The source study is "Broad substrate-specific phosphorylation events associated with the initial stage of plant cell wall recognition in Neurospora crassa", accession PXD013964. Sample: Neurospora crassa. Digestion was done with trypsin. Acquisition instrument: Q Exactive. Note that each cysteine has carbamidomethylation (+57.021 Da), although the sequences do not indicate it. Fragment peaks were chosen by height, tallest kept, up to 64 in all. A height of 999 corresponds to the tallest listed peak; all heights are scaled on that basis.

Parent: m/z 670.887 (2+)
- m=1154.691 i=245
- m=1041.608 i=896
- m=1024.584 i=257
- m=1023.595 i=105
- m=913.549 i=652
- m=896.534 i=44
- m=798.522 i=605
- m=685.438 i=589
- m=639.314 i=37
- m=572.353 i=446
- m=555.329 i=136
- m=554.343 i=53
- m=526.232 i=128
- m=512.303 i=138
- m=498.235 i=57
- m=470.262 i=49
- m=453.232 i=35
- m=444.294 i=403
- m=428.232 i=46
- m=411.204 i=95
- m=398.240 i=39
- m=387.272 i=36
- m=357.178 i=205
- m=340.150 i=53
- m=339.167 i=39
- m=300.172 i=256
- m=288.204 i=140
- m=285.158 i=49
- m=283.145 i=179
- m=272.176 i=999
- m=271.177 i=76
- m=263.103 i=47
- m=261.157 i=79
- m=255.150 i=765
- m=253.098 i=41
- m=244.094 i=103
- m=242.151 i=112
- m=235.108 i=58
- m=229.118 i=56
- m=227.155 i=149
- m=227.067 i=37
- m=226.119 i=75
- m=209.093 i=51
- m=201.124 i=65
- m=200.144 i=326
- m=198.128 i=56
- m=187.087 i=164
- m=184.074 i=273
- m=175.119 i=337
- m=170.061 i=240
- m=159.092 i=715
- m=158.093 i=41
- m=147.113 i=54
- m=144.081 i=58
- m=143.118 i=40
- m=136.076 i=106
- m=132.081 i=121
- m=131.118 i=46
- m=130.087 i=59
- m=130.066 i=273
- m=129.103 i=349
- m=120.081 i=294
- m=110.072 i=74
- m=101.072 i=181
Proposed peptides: {"WLQDLLQGVLR": 0.99}
Monoisotopic mass: 1339.7612 Da
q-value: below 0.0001
Protein: ubiquitinyl hydrolase 1 (NCU02281, Q7S587)
Organism: Neurospora crassa
Measured neutral mass: 1339.759 Da
Order taken from the database: none
Labelled peaks:
- m=1154.691 i=245 y10
- m=1041.608 i=896 y9
- m=1024.584 i=257 y9-NH3
- m=1023.595 i=105 y9-H2O
- m=913.549 i=652 y8
- m=896.534 i=44 n/a
- m=798.522 i=605 y7
- m=685.438 i=589 y6
- m=639.314 i=37 b5-NH3
- m=572.353 i=446 y5
- m=555.329 i=136 y5-NH3
- m=554.343 i=53 n/a
- m=526.232 i=128 b4-NH3
- m=512.303 i=138 y9-H2O 2+
- m=498.235 i=57 n/a
- m=470.262 i=49 int(LQDL)
- m=453.232 i=35 n/a
- m=444.294 i=403 y4
- m=428.232 i=46 b3
- m=411.204 i=95 b3-NH3
- m=398.240 i=39 int(LQGV)
- m=387.272 i=36 y3
- m=357.178 i=205 int(LQD)
- m=340.150 i=53 n/a
- m=339.167 i=39 n/a
- m=300.172 i=256 b2
- m=288.204 i=140 y2
- m=285.158 i=49 int(QGV)
- m=283.145 i=179 n/a
- m=272.176 i=999 a2
- m=271.177 i=76 y2-NH3
- m=263.103 i=47 n/a
- m=261.157 i=79 n/a
- m=255.150 i=765 n/a
- m=253.098 i=41 n/a
- m=244.094 i=103 int(QD)
- m=242.151 i=112 int(LQ)
- m=235.108 i=58 n/a
- m=229.118 i=56 int(DL)
- m=227.155 i=149 n/a
- m=227.067 i=37 n/a
- m=226.119 i=75 n/a
- m=209.093 i=51 n/a
- m=201.124 i=65 int(DL-CO)
- m=200.144 i=326 n/a
- m=198.128 i=56 n/a
- m=187.087 i=164 n/a
- m=184.074 i=273 n/a
- m=175.119 i=337 y1
- m=170.061 i=240 n/a
- m=159.092 i=715 immonium W
- m=158.093 i=41 y1-NH3
- m=147.113 i=54 n/a
- m=144.081 i=58 n/a
- m=143.118 i=40 n/a
- m=136.076 i=106 n/a
- m=132.081 i=121 n/a
- m=131.118 i=46 n/a
- m=130.087 i=59 n/a
- m=130.066 i=273 n/a
- m=129.103 i=349 n/a
- m=120.081 i=294 n/a
- m=110.072 i=74 n/a
- m=101.072 i=181 immonium Q